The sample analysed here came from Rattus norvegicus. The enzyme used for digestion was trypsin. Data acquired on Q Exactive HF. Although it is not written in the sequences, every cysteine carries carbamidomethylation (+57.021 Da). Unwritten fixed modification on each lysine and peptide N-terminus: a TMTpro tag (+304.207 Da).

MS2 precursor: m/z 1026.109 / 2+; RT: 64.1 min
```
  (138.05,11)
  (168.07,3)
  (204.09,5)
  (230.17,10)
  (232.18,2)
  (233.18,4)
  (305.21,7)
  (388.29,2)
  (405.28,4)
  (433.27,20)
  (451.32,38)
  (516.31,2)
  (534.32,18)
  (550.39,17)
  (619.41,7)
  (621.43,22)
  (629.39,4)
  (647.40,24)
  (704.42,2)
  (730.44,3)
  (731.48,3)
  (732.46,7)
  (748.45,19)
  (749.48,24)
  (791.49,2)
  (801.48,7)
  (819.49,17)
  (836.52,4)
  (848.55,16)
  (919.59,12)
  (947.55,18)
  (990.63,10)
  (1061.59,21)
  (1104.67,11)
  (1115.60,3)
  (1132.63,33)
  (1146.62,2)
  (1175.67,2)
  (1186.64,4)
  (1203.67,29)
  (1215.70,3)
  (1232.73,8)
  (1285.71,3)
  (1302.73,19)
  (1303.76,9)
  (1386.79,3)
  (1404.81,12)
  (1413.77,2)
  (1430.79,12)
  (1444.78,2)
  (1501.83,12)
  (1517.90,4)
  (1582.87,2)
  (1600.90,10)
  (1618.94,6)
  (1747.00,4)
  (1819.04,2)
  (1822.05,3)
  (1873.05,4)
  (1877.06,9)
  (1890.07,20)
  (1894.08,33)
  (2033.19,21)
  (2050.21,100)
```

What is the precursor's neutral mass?
2050.203 Da, the result of (m/z minus 1.00728) times 2.

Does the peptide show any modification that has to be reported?
No, there is none to report.

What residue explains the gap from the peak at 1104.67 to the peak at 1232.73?
Taking the difference yields 128.06, in agreement with glutamine (Q), residue mass 128.06.

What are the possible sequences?
QTITAQNAAVQAVK
Match confidence: 99%

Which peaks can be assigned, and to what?
451.32 is y1, 550.39 is y2, 621.43 is y3, 749.48 is y4, 848.55 is y5, 919.59 is y6, 990.63 is y7, 1104.67 is y8, 1232.73 is y9, 1303.76 is y10, 1404.81 is y11, 1517.90 is y12, 1618.94 is y13, 433.27 is b1, 534.32 is b2, 647.40 is b3, 748.45 is b4, 819.49 is b5, 947.55 is b6, 1061.59 is b7, 1132.63 is b8, 1203.67 is b9, 1302.73 is b10, 1430.79 is b11, 1501.83 is b12, 1600.90 is b13, 731.48 is y4-H2O, 732.46 is y4-NH3, 1215.70 is y9-NH3, 1386.79 is y11-H2O, 516.31 is b2-H2O, 629.39 is b3-H2O, 730.44 is b4-H2O, 801.48 is b5-H2O, 1115.60 is b8-NH3, 1186.64 is b9-NH3, 1285.71 is b10-NH3, 1413.77 is b11-NH3, 405.28 is a1, 619.41 is a3, 791.49 is a5, 1175.67 is a9, 305.21 is tag ion

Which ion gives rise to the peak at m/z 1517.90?
m/z: 1517.90 | Ion: y12 | Description: the last 12 residues (ITAQNAAVQAVK), charge 1+

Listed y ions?
y1, y2, y3, y4, y5, y6, y7, y8, y9, y10, y11, y12 and y13.